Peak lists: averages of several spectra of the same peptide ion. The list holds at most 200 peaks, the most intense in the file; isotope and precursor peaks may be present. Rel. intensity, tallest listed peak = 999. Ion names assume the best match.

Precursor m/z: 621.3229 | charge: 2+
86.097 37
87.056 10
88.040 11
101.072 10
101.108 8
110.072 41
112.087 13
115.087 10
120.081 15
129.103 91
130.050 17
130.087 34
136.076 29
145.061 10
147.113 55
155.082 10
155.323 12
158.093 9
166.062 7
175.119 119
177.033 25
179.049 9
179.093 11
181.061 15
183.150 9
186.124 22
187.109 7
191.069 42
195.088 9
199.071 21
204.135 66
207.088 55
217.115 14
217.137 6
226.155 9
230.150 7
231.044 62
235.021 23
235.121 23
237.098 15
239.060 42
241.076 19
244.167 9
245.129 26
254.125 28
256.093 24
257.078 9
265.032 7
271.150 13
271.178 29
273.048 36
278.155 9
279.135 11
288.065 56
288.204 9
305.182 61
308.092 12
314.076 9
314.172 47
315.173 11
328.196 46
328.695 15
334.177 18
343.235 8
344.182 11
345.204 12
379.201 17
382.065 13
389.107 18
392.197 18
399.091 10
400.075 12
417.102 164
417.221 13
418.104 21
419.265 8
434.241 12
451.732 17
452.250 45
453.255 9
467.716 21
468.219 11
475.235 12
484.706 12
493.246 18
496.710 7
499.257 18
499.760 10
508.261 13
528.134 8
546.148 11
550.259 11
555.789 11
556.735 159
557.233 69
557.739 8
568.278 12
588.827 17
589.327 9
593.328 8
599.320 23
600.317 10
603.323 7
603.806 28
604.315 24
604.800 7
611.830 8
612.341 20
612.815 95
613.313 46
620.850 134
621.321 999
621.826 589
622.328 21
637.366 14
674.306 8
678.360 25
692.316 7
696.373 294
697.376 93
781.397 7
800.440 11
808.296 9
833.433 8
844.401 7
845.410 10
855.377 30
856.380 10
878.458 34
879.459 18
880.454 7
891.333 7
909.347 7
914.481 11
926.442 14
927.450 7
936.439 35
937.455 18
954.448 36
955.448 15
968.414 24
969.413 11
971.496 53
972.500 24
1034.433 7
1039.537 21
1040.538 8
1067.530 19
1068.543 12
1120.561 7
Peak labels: 175.119 y1 +R; 288.204 y2 +I; 637.366 y5 +SYV; 800.440 y6 +Y; 914.481 y7 +N; 971.496 y8 +G; 271.150 b2 +NR; 692.316 b6; 855.377 b7 +Y; 954.448 b8 +V; 1067.530 b9 +I; 158.093 y1-17; 271.178 y2-17; 555.789 y9-17(2+); 254.125 b2-17; 674.306 b6-18; 936.439 b8-18; 87.056 a1; 926.442 a8; 1039.537 a9; 612.815 precursor-17(2+); 621.321 precursor(2+); 86.097 immonium L/I; 112.087 immonium R-17; 136.076 immonium Y; 613.313 precursor-17(2+) iso1; 621.826 precursor(2+) iso1; 622.328 precursor(2+) iso2; 856.380 b7 iso1; 927.450 a8 iso1; 937.455 b8-18 iso1; 955.448 b8 iso1; 972.500 y8 iso1; 1040.538 a9 iso1; 1068.543 b9 iso1
First choice: NRGNYSYVIR, probability 99%
Mods: none | Chemical formula: C54H84N18O16 | Share of listed intensity explained: 45% | Bond coverage: 8 of 9 | Order not fixed by the main ion series: N1-R2

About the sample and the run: Sample origin: Escherichia coli. Note that fragmentation was by HCD.